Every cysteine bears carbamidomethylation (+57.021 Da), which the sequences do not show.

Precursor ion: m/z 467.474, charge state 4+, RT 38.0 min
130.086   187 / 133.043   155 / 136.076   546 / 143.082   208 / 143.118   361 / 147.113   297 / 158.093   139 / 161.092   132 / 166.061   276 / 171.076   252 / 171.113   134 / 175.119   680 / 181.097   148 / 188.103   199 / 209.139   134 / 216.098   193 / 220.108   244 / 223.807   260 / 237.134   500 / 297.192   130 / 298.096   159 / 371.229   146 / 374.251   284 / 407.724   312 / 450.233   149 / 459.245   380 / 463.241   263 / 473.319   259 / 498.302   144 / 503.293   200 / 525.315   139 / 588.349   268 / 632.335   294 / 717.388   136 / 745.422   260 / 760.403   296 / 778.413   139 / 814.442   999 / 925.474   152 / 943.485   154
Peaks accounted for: 147.113 y_1, 525.315 y_4, 237.134 b_2, 130.086 y_1-NH3, 371.229 y_3-NH3, 209.139 a_2, 133.043 immonium C(cam), 136.076 immonium Y
Hits:
  VHYCGICHSDLHQIK 60%
Probable second peptide in the scan: NTAGIEPEDVAKR, charge 3, m/z 467.24; its peaks: 175.119 y_1, 216.098 b_2, 374.251 y_3, 473.319 y_4, 588.349 y_5, 717.388 y_6, 814.442 y_7, 943.485 y_8

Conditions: In terms of species, the sample is from Cajanus cajan. Experimental condition: material: leaf. Enzyme: trypsin. Recorded on Q Exactive HF.